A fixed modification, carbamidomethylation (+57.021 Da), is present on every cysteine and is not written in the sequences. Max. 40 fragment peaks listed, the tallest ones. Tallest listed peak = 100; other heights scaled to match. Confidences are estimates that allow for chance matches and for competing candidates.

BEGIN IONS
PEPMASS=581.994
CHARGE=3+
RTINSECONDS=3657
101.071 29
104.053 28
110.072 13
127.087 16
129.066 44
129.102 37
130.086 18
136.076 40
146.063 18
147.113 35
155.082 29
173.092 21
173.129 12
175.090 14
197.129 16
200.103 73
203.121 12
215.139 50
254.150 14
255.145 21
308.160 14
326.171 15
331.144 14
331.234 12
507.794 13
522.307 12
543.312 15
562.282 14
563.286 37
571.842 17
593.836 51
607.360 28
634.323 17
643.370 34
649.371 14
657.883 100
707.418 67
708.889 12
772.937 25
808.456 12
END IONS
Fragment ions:
- 147.113: y1
- 522.307: y9^2+
- 571.842: y10^2+
- 607.360: y11^2+
- 657.883: y12^2+
- 707.418: y13^2+
- 772.937: y14^2+
- 808.456: y15^2+
- 129.066: b2
- 200.103: b3
- 331.144: b4
- 129.102: y1-18
- 130.086: y1-17
- 649.371: y12-17^2+
- 101.071: a2
- 155.082: internal-TA-18
- 173.092: internal-TA
- 104.053: immonium M
Ranked matches:
- GAAMVTAVASRVQAQRK (firm)
Mods: none | Theoretical neutral mass: 1742.9574 Da | Backbone bonds with an ion: 8 of 16 | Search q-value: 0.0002 | Residues the ladder does not order: G1-A2, A9-R16

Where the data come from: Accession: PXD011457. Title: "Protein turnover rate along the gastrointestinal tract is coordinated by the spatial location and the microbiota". Origin (species): Mus musculus. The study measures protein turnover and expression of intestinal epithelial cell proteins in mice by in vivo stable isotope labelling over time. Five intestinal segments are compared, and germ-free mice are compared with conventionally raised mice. The sample: fraction: SAX fraction pH 11. The proteins underwent trypsin digestion. Ion dissociation was performed by HCD.